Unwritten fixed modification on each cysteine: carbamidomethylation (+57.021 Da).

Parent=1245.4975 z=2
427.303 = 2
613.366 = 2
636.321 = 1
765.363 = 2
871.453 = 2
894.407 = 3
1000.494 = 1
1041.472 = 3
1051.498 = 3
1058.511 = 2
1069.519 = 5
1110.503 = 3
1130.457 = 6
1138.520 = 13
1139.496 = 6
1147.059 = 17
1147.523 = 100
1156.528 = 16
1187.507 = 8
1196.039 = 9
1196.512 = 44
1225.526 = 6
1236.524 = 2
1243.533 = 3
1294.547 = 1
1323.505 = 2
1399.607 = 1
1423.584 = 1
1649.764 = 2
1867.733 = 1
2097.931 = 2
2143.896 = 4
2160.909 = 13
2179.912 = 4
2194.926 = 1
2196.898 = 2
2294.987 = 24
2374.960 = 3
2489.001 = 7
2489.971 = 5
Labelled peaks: p-98^2+ at 1196.512, b10-98 at 1225.526, p at 2489.971, y10-98 at 1069.519, b8 at 1041.472, b7 at 894.407, b9-98 at 1110.503, y6 at 613.366, b6 at 765.363, b10 at 1323.505, y4 at 427.303, y8 at 871.453, b5 at 636.321, y9 at 1000.494
First choice: R(+6.02)IACEEEFS(+79.97)DS(+79.97)EEEGEGGR(+6.02)K(+4.03)
Estimated confidence: secure
Alternatives: -
PTMs: a heavy SILAC label on R1, phosphorylation on S9, phosphorylation on S11, a heavy SILAC label on R19 and a SILAC label on K20 | Calculated mass: 2488.9796 Da | Share of listed intensity explained: 25% | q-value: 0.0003 | Protein: Histone deacetylase 1 (HDAC1, Q13547) | Residues: 413-432 | Organism: Homo sapiens | Neutral mass: 2488.980 Da | Stretches of unproven order: R1-E5, S9-D10, G15-E16, G17-K20

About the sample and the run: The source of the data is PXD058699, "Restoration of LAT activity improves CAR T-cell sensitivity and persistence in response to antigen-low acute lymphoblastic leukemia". organism=Homo sapiens. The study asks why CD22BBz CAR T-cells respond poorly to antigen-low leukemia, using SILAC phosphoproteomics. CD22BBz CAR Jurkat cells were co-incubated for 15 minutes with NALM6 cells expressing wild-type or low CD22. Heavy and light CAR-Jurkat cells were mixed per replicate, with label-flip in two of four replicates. Cleavage enzyme: trypsin. Note that the instrument was Q Exactive HF-X. The peak lists were processed by MaxQuant, which moves fragments of known charge to their 1+ m/z.